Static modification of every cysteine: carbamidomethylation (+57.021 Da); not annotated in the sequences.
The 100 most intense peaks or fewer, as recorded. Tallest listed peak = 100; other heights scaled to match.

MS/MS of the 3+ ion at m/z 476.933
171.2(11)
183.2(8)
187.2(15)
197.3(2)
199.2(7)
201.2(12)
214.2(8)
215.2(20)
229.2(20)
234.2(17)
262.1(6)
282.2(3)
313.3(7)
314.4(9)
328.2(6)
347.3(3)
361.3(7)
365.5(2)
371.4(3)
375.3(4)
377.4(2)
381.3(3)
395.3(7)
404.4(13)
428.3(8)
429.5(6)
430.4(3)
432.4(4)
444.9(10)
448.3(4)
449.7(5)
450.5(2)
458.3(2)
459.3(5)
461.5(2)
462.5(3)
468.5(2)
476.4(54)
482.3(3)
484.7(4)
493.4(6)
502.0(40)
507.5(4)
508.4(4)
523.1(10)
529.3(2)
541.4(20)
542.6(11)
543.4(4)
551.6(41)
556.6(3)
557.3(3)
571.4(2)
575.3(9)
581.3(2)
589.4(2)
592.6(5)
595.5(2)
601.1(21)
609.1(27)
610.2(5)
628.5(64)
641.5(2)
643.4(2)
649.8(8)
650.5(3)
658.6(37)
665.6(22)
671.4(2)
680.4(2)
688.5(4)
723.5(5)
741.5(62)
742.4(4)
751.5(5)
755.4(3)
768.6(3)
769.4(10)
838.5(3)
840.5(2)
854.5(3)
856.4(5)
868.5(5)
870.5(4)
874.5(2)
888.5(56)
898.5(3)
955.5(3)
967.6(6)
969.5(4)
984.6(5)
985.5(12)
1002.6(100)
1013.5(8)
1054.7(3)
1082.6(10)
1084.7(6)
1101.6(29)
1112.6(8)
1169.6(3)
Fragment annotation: a2 201.2 | b4(2+) 214.2 | b2 229.2 | y2 234.2 | b3 328.2 | y3 347.3 | y7(2+) 371.4 | y4 404.4 | y8(2+) or b8(2+) 444.9 | y9(2+) 502.0 | y5 or b5 541.4 | y10(2+) 551.6 | y11(2+) 601.1 | y6 628.5 | y12(2+) 658.6 | b6 688.5 | y7 741.5 | y7 isotope 742.4 | y8 or b8 888.5 | y9-NH3 985.5 | y9 1002.6 | b10 1082.6 | y10 1101.6
Likeliest peptide: IDVVNFISHGISK, probability 99%
Modifications: none
Calculated monoisotopic mass: 1427.7773 Da
Measured neutral mass: 1427.777 Da

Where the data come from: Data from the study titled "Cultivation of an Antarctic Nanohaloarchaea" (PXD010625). Experimental condition: run type: fraction series; organism: Candidatus Nanohaloarchaeum antarcticus with Halorubrum lacusprofundi (enrichment co-culture); material: cells (whole cell protein extract); extract: SDS-PAGE gel slice, in-gel trypsin digest; fraction: gel slice 52-95 kDa. The peptides come from proteins digested with trypsin. Instrument used: Orbitrap Fusion Lumos. Fragment m/z values are accurate only to about 0.5.